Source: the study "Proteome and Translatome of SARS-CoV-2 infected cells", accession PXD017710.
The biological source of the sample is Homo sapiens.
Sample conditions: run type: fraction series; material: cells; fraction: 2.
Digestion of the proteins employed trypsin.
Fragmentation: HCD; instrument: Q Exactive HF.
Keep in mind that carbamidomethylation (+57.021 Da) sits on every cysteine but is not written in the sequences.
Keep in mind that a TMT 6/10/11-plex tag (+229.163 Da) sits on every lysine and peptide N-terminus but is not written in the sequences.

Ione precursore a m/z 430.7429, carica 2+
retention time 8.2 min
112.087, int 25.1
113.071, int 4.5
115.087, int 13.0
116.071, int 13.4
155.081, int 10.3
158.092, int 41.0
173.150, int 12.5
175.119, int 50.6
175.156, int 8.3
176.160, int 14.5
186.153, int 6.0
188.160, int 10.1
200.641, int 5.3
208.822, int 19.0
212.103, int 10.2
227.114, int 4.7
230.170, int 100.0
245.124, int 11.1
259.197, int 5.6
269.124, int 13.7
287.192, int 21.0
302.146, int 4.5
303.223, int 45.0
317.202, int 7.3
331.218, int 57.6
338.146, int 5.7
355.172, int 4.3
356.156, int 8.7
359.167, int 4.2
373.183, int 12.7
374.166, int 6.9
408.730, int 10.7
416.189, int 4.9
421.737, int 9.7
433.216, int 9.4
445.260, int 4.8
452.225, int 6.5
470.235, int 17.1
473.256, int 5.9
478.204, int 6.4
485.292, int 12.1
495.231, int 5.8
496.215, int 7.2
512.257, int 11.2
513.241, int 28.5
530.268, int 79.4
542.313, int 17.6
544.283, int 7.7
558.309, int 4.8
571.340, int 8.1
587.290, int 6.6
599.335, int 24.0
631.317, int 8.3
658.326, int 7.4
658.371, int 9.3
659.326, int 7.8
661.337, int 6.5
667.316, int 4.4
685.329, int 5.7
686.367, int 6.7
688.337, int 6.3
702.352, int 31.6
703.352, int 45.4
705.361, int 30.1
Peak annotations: {"175.119": "y1", "433.216": "y5", "530.268": "y6", "331.218": "b1", "485.292": "b3", "542.313": "b4", "599.335": "b5", "686.367": "b6", "158.092": "y1-17", "245.124": "y2-17", "302.146": "y3-17", "359.167": "y4-17", "416.189": "y5-17", "512.257": "y6-18", "513.241": "y6-17", "303.223": "a1", "571.340": "a5", "658.371": "a6", "421.737": "precursor-18^2", "155.081": "PG internal", "212.103": "PGG internal", "269.124": "PGGG internal", "356.156": "PGGGS internal", "112.087": "immonium R-17", "230.170": "cleaved tag"}
Shortlist:
1) TPGGGSR - firm, 99%
Formula: C32[13C]4H62N11[15N]O12
Precursor error: -0.3 ppm
Matched intensity: 59%
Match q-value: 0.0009
Protein's organism: Homo sapiens
Measured neutral mass: 859.471 Da